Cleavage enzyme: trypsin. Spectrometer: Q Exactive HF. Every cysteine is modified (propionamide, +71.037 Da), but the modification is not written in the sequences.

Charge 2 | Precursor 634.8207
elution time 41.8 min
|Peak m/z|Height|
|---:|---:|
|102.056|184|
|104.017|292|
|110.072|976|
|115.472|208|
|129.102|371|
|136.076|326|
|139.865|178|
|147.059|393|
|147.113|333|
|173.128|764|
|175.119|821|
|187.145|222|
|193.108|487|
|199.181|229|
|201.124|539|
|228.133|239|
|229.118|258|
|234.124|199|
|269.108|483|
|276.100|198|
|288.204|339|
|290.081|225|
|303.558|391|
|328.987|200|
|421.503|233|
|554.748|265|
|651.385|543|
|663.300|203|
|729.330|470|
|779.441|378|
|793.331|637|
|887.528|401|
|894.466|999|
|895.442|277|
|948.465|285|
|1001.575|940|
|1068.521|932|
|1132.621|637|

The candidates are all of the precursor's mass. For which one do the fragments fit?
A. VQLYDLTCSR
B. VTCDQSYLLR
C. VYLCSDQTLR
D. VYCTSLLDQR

B fits best.

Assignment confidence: 0.99
Matched peaks: 175.119: y_1+, 288.204: y_2+, 651.385: y_5+, 779.441: y_6+, 894.466: y_7+, 1068.521: y_8+, 201.124: b_2+, 173.128: a_2+, 136.076: immonium Y